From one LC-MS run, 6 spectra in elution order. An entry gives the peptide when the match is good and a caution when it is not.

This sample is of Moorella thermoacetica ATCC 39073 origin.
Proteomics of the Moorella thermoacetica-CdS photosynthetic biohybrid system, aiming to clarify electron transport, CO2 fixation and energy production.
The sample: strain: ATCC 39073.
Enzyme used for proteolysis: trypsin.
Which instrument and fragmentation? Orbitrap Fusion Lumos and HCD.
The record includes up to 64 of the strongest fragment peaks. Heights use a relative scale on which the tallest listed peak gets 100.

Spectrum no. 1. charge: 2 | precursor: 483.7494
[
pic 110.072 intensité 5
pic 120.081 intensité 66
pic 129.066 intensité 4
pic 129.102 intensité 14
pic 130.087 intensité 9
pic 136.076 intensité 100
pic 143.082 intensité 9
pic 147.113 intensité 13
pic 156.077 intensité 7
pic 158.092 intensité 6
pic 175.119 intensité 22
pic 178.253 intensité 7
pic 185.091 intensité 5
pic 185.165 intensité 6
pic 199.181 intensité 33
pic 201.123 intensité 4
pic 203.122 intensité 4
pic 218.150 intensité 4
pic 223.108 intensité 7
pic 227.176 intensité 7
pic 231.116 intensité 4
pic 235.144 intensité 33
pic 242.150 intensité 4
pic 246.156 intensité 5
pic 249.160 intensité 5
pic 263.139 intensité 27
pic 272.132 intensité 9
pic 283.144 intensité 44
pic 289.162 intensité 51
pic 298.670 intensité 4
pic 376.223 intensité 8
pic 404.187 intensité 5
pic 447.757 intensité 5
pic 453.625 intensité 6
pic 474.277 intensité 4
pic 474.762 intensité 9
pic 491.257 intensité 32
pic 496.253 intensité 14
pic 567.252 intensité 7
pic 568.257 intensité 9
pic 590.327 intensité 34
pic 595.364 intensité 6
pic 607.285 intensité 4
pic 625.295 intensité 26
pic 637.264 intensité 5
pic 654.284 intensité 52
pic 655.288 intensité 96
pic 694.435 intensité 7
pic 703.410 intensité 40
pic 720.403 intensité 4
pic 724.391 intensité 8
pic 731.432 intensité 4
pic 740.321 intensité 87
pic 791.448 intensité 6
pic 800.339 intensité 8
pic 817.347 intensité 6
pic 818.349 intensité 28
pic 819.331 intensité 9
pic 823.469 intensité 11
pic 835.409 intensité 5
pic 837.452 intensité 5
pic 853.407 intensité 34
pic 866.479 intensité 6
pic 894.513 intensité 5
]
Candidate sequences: no peptide assigned

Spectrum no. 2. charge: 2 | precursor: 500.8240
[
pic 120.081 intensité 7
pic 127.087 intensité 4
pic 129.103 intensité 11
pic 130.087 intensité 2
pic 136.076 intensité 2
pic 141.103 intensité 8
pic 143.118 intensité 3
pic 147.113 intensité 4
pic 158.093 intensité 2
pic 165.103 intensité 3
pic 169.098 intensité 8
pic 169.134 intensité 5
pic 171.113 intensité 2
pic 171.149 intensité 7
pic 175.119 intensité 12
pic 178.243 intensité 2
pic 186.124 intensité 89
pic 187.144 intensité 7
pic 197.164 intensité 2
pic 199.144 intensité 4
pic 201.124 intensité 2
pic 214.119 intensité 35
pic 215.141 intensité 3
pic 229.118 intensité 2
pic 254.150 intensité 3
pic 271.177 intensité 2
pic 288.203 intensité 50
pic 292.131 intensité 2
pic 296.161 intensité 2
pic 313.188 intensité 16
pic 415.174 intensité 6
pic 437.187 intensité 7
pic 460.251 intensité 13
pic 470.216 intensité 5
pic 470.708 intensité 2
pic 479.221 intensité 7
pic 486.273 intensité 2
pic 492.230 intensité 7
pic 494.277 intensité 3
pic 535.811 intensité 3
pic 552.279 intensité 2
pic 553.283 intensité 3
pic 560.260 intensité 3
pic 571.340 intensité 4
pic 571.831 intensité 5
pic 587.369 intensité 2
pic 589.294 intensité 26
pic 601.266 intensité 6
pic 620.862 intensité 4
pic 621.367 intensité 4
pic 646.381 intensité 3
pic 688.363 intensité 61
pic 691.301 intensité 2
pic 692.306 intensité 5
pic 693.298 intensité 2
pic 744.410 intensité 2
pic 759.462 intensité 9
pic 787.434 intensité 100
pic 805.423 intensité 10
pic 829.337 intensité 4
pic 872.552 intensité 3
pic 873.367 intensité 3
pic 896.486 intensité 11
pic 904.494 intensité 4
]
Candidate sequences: {"KIIADVLTK": "55%"}
Explained peaks: 129.10 y1-H2O, 130.09 y1-NH3, 147.11 y1, 646.38 y6, 759.46 y7, 872.55 y8
Likely also present: NVVVEGDLR, charge 2, m/z 500.77; its peaks: 175.12 y1, 214.12 b2, 288.20 y2, 313.19 b3, 460.25 y4, 589.29 y5, 688.36 y6, 787.43 y7

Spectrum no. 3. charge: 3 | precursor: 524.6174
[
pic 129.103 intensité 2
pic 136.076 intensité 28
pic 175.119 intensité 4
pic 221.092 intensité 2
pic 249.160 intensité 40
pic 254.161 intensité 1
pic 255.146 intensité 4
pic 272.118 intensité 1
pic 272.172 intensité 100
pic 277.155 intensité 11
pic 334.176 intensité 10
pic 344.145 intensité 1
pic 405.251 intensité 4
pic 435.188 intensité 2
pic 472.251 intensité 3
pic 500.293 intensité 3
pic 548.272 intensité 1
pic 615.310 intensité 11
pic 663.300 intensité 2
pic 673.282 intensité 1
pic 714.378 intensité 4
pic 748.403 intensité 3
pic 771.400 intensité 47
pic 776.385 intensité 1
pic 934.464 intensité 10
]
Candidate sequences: {"FAYHIQQLVPEAR": "35%"}
Explained peaks: 136.08 Y immonium, 175.12 y1, 277.16 y5-H2O 2+, 472.25 y4
Likely also present: LYGVDLDPR, charge 2, m/z 524.28; its peaks: 272.17 y2, 334.18 b3, 548.27 b5, 615.31 y5, 714.38 y6, 771.40 y7, 776.39 b7, 934.46 y8

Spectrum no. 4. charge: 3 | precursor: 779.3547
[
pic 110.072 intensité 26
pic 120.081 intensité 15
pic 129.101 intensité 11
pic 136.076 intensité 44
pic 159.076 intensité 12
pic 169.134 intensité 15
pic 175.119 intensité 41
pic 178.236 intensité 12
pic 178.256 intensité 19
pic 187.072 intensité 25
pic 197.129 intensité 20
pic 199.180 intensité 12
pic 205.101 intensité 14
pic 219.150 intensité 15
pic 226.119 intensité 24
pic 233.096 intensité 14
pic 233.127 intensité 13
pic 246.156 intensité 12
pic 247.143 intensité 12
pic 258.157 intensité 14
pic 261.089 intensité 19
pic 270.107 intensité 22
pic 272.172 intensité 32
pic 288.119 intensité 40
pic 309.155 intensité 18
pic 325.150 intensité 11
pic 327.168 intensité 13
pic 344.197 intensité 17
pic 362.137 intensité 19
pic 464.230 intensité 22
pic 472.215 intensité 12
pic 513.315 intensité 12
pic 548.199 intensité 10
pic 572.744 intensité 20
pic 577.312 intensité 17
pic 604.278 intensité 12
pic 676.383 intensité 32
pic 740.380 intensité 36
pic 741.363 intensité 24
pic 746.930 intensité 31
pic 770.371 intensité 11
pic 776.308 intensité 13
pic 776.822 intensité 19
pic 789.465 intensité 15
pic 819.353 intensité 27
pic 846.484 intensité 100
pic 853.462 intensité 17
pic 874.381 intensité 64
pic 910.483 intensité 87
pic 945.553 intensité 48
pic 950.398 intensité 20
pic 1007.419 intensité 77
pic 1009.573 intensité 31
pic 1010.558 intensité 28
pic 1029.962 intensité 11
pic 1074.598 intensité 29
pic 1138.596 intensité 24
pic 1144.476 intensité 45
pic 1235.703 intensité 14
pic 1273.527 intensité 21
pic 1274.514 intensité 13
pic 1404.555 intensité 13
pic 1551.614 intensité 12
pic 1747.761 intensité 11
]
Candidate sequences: no confident match
Seems to contain ions of: GETMEVGLYLAM(+15.99)AR, charge 2, m/z 778.87; its peaks: 175.12 y1, 187.07 b2, 246.16 y2, 288.12 b3, 464.23 y4, 548.20 b5, 577.31 y5, 740.38 y6, 853.46 y7, 910.48 y8, 1138.60 y10

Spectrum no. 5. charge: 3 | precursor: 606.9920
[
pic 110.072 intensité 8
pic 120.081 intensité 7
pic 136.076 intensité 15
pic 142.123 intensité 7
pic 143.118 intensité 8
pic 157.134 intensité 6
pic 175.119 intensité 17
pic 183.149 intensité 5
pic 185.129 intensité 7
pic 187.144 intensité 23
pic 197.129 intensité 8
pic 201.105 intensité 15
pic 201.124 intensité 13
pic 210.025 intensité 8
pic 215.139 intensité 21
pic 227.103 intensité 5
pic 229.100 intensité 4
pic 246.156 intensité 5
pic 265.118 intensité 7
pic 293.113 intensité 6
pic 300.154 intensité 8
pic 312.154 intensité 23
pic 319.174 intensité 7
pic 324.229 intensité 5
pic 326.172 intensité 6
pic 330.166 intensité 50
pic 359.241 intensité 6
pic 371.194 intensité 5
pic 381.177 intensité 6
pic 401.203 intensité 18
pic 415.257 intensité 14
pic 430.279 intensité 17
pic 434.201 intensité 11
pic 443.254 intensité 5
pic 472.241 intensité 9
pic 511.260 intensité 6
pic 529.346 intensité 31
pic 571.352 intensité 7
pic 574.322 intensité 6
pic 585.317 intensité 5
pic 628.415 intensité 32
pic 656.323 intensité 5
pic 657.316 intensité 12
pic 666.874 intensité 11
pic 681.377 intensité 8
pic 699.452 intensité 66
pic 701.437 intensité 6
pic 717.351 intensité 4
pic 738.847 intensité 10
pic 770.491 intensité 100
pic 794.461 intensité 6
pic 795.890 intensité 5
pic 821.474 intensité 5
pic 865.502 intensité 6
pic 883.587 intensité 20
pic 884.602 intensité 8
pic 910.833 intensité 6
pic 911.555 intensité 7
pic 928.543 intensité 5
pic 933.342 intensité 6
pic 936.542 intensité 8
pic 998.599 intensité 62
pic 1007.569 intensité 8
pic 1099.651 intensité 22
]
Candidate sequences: unassigned
Seems to contain ions of: ITDIAAVVALAR, charge 2, m/z 606.87; its peaks: 175.12 y1, 215.14 b2, 246.16 y2, 330.17 b3, 359.24 y3, 430.28 y4, 529.35 y5, 628.42 y6, 699.45 y7, 770.49 y8, 998.60 y10, 1099.65 y11

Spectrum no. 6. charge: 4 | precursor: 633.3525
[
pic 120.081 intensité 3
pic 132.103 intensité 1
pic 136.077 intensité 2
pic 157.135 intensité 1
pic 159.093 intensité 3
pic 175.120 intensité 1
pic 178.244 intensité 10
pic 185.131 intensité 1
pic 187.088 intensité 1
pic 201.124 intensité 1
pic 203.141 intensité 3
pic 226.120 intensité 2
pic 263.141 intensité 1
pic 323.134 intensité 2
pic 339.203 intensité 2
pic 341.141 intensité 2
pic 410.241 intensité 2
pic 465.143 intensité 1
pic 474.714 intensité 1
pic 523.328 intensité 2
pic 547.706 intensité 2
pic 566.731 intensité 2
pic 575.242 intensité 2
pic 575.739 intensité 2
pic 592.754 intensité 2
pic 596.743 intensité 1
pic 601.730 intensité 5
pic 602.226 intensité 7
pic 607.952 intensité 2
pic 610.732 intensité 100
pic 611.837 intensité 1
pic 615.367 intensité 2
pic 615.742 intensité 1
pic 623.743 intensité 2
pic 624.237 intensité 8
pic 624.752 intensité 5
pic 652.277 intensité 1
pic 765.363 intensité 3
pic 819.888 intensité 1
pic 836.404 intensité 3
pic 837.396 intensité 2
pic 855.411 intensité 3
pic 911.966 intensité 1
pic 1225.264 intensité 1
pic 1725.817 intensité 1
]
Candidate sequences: unknown